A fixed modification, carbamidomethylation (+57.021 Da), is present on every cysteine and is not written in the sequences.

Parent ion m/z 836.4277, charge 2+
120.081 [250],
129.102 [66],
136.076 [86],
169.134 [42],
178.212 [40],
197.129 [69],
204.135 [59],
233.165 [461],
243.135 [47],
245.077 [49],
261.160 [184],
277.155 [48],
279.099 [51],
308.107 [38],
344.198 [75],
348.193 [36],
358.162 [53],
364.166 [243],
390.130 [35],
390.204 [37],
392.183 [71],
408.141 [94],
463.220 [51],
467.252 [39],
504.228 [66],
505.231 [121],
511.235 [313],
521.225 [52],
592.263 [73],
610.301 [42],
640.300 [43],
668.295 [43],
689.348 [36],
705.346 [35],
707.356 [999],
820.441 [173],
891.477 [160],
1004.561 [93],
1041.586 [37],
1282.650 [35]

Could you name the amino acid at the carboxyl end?
Lysine (K)

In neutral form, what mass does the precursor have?
From (m/z − 1.00728) × 2 we get 1670.841 Da.

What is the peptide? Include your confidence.
FIEDYLAIPVFCGK
P(correct): 99%
Other contenders: -

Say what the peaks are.
120.081 (immonium F) | 129.102 (y1-H2O) | 136.076 (immonium Y) | 169.134 (int PV-CO) | 197.129 (int PV) | 204.135 (y2) | 233.165 (a2) | 243.135 (int IE) | 245.077 (int ED) | 261.160 (b2) | 277.155 (int YL) | 279.099 (int DY) | 308.107 (int FC) | 344.198 (int PVF) | 348.193 (int YLA) | 358.162 (int IED) | 364.166 (y3) | 390.130 (int EDY-H2O) | 390.204 (b3) | 392.183 (int DYL) | 408.141 (int EDY) | 463.220 (int DYLA) | 504.228 (int PVFC) | 505.231 (b4) | 511.235 (y4) | 521.225 (int IEDY) | 610.301 (y5) | 640.300 (a5) | 668.295 (b5) | 707.356 (y6) | 820.441 (y7) | 891.477 (y8) | 1004.561 (y9) | 1282.650 (y11)